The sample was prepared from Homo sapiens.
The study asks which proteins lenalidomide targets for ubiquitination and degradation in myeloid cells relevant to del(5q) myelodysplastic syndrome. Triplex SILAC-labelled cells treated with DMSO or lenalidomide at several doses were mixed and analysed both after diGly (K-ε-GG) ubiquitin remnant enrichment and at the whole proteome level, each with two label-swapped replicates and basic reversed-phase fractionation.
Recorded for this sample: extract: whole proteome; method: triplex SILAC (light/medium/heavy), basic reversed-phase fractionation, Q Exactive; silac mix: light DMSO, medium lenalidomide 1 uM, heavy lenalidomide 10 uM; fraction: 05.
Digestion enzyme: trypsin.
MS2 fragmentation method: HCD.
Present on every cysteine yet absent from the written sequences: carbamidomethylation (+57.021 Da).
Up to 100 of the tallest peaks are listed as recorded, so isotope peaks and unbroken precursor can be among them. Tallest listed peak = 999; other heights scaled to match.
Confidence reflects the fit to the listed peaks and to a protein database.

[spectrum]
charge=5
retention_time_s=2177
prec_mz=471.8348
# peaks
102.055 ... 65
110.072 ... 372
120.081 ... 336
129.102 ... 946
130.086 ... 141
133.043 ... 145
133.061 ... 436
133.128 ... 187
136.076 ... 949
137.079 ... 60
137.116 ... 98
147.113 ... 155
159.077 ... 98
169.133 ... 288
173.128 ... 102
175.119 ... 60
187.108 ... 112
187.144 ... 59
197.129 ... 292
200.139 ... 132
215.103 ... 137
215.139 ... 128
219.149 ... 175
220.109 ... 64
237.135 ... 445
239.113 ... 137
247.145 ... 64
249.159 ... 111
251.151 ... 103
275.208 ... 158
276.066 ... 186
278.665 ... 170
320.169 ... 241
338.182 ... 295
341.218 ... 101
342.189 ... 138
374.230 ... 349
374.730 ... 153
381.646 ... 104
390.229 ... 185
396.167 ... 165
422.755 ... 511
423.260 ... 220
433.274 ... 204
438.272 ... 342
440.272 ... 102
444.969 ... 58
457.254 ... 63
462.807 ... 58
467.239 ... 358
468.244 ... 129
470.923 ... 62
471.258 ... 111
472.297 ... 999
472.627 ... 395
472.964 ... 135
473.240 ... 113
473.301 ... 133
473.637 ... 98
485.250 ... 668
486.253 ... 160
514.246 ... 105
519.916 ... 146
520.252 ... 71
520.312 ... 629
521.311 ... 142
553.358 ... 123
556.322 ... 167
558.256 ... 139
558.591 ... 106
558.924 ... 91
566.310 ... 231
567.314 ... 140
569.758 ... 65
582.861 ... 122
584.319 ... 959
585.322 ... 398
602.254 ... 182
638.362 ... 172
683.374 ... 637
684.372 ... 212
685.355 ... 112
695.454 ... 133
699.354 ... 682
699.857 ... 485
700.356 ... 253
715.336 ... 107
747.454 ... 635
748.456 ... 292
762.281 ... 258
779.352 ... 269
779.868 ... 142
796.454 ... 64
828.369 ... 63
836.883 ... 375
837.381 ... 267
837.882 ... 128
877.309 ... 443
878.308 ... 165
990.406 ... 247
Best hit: VHTFVVDCSNREDIYSSAKK
Confidence: 99%
Mods: only the fixed ones
Mass error: +2.2 ppm
Explained intensity: 57%
Backbone bonds with an ion: 12 of 19
From protein: Estradiol 17-beta-dehydrogenase 11 (HSD17B11, Q8NBQ5)
Taxon: Homo sapiens
Neutral mass: 2354.138 Da
Labelled peaks:
147.113 y1
275.208 y2
433.274 y4
520.312 y5
683.374 y6
342.189 y6++
796.454 y7
699.354 y12++
519.916 y13+++
237.135 b2
338.182 b3
485.250 b4
584.319 b5
836.883 b14++
558.256 b14+++
129.102 y1-H2O
130.086 y1-NH3
320.169 b3-H2O
467.239 b4-H2O
566.310 b5-H2O
828.369 b14-NH3++
457.254 a4
556.322 a5
159.077 int(SA)
187.108 int(VD-CO)
200.139 int(AK)
215.103 int(VD)
219.149 int(FV-CO)
239.113 int(HT)
247.145 int(FV)
276.066 int(DC)
102.055 Imm-E
110.072 Imm-H
120.081 Imm-F
133.043 Imm-C(cam)
136.076 Imm-Y
137.079 Imm-Y M+1
468.244 b4-H2O M+1
486.253 b4 M+1
520.252 y13+++ M+1
521.311 y5 M+1
558.591 b14+++ M+1
558.924 b14+++ M+2
567.314 b5-H2O M+1
585.322 b5 M+1
684.372 y6 M+1
699.857 y12++ M+1
700.356 y12++ M+2
837.381 b14++ M+1
837.882 b14++ M+2